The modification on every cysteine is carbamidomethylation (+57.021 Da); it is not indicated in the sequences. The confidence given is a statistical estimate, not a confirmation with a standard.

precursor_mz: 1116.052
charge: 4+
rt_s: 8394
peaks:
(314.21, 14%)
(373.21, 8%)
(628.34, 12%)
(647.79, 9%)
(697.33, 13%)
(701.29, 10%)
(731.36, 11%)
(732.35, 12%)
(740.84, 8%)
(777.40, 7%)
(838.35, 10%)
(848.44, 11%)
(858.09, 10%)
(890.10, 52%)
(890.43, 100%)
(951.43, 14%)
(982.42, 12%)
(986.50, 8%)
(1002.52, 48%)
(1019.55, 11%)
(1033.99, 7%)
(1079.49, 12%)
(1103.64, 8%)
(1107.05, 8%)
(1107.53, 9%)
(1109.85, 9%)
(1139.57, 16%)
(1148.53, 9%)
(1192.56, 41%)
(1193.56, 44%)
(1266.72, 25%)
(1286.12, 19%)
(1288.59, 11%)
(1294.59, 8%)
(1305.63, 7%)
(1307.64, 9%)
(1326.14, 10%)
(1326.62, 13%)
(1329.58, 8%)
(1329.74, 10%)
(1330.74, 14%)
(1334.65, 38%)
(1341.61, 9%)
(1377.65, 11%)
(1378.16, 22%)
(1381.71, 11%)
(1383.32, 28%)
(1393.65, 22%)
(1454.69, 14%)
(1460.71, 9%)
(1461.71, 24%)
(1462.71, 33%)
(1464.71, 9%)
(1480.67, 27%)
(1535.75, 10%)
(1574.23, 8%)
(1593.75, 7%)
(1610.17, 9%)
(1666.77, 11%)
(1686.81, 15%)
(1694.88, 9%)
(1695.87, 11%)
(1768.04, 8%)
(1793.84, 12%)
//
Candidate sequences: {"SLLPSDCQIHLQSQVSPPNMEEYLSNIQLHPQTSSQLNK": "60%"}
Precursor neutral mass: 4460.179 Da
Identified fragments: y(7) at 777.40; y(9) at 1002.52; y(10) at 1139.57; y(15) at 1694.88; y(22) 2+ at 1286.12; y(23) 2+ at 1334.65; y(23) 3+ at 890.10; y(24) 2+ at 1378.16; y(36) 3+ at 1383.32; b(3) at 314.21; y(23)-NH3 2+ at 1326.14; b(13)-H2O at 1461.71; b(13)-NH3 at 1462.71; b(13)-H2O 2+ at 731.36; int(PSDCQI) at 701.29; y(23) 3+ M+1 at 890.43; y(15) M+1 at 1695.87

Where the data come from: This one is from Sparus aurata. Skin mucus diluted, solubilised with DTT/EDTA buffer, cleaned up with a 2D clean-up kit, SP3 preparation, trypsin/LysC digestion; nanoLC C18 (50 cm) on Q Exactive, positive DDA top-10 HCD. Conditions of this sample: material: skin mucus; treatment: hypoxia. The enzyme used for digestion was trypsin. Mass spectrometer: Q Exactive.